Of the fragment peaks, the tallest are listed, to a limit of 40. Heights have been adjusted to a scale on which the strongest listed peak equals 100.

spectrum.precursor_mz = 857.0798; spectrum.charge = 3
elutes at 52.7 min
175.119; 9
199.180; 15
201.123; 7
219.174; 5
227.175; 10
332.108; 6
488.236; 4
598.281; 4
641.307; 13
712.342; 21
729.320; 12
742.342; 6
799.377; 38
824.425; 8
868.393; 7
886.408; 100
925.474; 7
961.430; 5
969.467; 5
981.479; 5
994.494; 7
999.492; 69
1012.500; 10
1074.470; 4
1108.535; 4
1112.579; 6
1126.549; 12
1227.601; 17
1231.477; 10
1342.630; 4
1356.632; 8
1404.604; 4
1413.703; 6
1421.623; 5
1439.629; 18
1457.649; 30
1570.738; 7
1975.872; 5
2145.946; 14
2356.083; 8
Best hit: LLTSHTGNTSNSEDILSSACYTVR (99%)
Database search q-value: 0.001; From protein: Plakophilin-1 (PKP1, Q13835); Residues whose order the peaks leave open: T3-N8, S12-E13, C20-V23
Peak assignments: 175.119 [y1] | 641.307 [y5] | 712.342 [y6] | 799.377 [y7] | 886.408 [y8] | 999.492 [y9] | 1112.579 [y10] | 1227.601 [y11] | 227.175 [b2] | 824.425 [b8] | 925.474 [b9] | 1012.500 [b10] | 1126.549 [b11] | 1342.630 [b13] | 1457.649 [b14] | 1570.738 [b15] | 868.393 [y8-18] | 981.479 [y9-18] | 994.494 [b10-18] | 1108.535 [b11-18] | 1439.629 [b14-18] | 199.180 [a2] | 201.123 [internal LS] | 332.108 [internal SED]

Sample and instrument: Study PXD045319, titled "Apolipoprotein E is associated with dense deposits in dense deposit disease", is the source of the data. The specimen is from Homo sapiens. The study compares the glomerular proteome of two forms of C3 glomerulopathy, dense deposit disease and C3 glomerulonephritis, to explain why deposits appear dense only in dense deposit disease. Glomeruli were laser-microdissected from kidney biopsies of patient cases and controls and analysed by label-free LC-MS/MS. Conditions of this sample: material: laser-microdissected glomeruli (FFPE kidney biopsy); clinical group: dense deposit disease. Protease for the digest: trypsin.